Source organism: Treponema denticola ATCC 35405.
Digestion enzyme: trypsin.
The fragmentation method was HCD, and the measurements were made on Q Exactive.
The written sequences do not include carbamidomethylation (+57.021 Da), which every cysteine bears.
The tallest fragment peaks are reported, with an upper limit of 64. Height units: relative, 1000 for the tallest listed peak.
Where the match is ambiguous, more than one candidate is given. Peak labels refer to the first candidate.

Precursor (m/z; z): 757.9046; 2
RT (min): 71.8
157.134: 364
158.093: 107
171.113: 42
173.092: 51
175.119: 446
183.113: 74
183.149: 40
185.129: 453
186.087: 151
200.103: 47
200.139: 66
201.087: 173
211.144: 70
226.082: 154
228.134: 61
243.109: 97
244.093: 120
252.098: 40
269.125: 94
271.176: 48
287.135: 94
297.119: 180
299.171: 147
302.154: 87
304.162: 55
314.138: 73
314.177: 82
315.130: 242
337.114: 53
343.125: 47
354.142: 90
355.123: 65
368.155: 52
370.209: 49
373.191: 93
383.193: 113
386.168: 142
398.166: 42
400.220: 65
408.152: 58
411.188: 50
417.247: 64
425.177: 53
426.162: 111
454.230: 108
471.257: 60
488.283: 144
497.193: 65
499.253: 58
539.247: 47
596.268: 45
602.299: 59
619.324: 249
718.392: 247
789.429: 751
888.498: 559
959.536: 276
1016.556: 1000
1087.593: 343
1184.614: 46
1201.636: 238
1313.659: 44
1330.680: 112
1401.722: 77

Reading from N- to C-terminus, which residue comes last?
Arginine (R)

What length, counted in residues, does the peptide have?
The peptide has 15 residues.

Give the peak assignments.
157.134 -> a2+, 158.093 -> y1-NH3+, 171.113 -> int(AV), 173.092 -> int(AE-CO), 175.119 -> y1+, 185.129 -> b2+, 186.087 -> int(NA), 200.103 -> int(AGA), 201.087 -> int(AE), 226.082 -> int(EN-H2O), 228.134 -> int(GAV), 243.109 -> int(NAG), 244.093 -> int(EN), 287.135 -> y2-NH3+, 297.119 -> int(AEN-H2O), 299.171 -> int(AGAV), 302.154 -> int(AVM), 304.162 -> y2+, 315.130 -> int(AEN), 373.191 -> int(AVMA), 386.168 -> int(AENA), 400.220 -> y3-NH3+, 411.188 -> b4-NH3+, 417.247 -> y3+, 471.257 -> y4-NH3+, 488.283 -> y4+, 499.253 -> b5+, 539.247 -> b6-NH3+, 602.299 -> y5-NH3+, 619.324 -> y5+, 718.392 -> y6+, 789.429 -> y7+, 888.498 -> y8+, 959.536 -> y9+, 1016.556 -> y10+, 1087.593 -> y11+, 1184.614 -> y12-NH3+, 1201.636 -> y12+, 1313.659 -> y13-NH3+, 1330.680 -> y13+, 1401.722 -> y14+

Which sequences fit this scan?
IAENAGAVAVMALER (confidence 0.99)

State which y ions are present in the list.
y1, y2, y3, y4, y5, y6, y7, y8, y9, y10, y11, y12, y13 and y14.